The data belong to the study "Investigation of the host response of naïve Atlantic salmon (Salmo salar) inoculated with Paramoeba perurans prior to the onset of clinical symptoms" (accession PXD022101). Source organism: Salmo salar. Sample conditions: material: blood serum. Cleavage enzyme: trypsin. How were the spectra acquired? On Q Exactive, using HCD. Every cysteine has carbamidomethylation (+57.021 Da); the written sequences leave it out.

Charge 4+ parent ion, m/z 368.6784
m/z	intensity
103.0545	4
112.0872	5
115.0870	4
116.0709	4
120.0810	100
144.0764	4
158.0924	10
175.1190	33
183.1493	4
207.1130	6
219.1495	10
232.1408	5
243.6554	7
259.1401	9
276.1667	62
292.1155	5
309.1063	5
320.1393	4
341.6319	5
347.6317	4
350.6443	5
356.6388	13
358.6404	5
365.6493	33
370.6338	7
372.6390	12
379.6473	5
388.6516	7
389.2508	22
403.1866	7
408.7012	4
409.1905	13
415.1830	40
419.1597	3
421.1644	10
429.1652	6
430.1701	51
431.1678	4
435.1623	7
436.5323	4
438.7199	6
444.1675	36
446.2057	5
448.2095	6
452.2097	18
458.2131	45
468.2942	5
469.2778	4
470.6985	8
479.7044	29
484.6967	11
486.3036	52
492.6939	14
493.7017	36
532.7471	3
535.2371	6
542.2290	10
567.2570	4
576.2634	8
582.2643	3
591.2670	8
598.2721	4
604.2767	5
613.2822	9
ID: VFSMSPGLEPLTR and a calcium ion in place of two protons (+37.947 Da), position not fixed by the fragments
Reliability: uncertain
Not ruled out: none
Precursor neutral mass: 1470.684 Da
Peak labels: 175.1190 is y1 | 276.1667 is y2 | 389.2508 is y3 | 486.3036 is y4 | 243.6554 is y4(2+) | 613.2822 is y11(2+) | 158.0924 is y1-NH3 | 259.1401 is y2-NH3 | 468.2942 is y4-H2O | 469.2778 is y4-NH3 | 604.2767 is y11-H2O(2+) | 219.1495 is a2 | 112.0872 is Imm-R-NH3 | 120.0810 is Imm-F